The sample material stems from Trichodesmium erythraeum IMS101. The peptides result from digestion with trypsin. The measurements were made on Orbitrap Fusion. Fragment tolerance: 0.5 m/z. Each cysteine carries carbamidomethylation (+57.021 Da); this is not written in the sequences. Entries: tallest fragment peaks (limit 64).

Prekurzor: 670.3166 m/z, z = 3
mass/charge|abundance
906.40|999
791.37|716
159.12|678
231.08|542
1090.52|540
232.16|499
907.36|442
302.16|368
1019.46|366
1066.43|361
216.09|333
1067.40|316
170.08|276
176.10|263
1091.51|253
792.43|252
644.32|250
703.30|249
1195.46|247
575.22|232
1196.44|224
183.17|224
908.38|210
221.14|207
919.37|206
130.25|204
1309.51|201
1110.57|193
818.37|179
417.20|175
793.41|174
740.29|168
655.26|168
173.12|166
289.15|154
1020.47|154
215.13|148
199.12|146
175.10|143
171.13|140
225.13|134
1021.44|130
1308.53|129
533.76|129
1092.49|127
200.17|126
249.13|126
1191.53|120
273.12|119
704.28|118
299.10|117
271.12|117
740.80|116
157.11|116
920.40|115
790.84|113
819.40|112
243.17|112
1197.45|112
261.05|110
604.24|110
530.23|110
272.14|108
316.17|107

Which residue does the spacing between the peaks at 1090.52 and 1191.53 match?
Between the peaks lies a gap of 101.01, matching threonine (T), for which the residue mass is 101.05.

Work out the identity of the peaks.
y1 175.10
y4++ 231.08
y5 575.22
y6 703.30
y7 818.37
y8 919.37
y9 1066.43
y9++ 533.76
y10 1195.46
y11 1308.53
y11++ 655.26
y13++ 740.29
y14++ 790.84
b2 316.17
b9 1090.52
b10 1191.53
y1-H2O 157.11
immonium W 159.12
y6 13C 704.28
y7 13C 819.40
y8 13C 920.40
b9 13C 1091.51
y10 13C 1196.44

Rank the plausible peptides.
WENTGLLEFTDKNNDGR
Match probability: 99%

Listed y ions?
y1, y4, y5, y6, y7, y8, y9, y10, y11, y13 and y14.

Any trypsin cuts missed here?
1, located after K12.

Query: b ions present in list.
b2, b9 and b10.

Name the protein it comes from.
SSS sodium solute transporter superfamily (Tery_3406, Q10Z17), residues 323 to 339.